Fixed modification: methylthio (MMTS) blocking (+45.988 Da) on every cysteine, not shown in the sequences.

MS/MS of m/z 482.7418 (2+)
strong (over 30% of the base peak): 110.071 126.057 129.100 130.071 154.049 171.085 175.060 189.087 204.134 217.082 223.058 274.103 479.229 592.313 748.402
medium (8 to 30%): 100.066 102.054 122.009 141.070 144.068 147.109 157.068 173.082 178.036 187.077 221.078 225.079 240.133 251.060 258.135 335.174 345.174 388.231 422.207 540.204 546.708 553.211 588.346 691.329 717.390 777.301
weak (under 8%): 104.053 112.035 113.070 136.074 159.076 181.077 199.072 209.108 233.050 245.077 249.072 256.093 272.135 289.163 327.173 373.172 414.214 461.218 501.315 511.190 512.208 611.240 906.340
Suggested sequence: SEGVIGSMGK, firm
Mods: none | Theoretical neutral mass: 963.4695 Da | Cleavages seen: 7 of 9 | Order not shown by the fragments: S1-E2, G9-K10
Peak identities: 102.054 immonium E, 104.053 immonium M, 189.087 a2, 199.072 b2-H2O, 204.134 y2, 217.082 b2, 256.093 b3-H2O, 274.103 b3, 335.174 y3, 345.174 a4, 373.172 b4, 422.207 y4, 461.218 y5-H2O, 479.229 y5, 592.313 y6, 748.402 y8

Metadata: Sample species: Campylobacter jejuni subsp. jejuni 81116. Periplasmic extracts (TSE osmotic shock), TCA precipitation, TCEP reduction, MMTS blocking, trypsin digestion, Oasis SPE; nanoAcquity UPLC BEH C18 (160 min ACN gradient) coupled to Q Exactive; pooled samples also measured in three m/z ranges. Sample details: strain: 81116; genome: CP000814; material: cells; extract: periplasmic proteins (osmotic shock, TCA precipitation); medium: BHI with 5% fetal bovine serum; time: 16-18 h; setting: microaerobic, 37 °C. Proteolysis: trypsin. Tandem mass spectra were obtained on Q Exactive.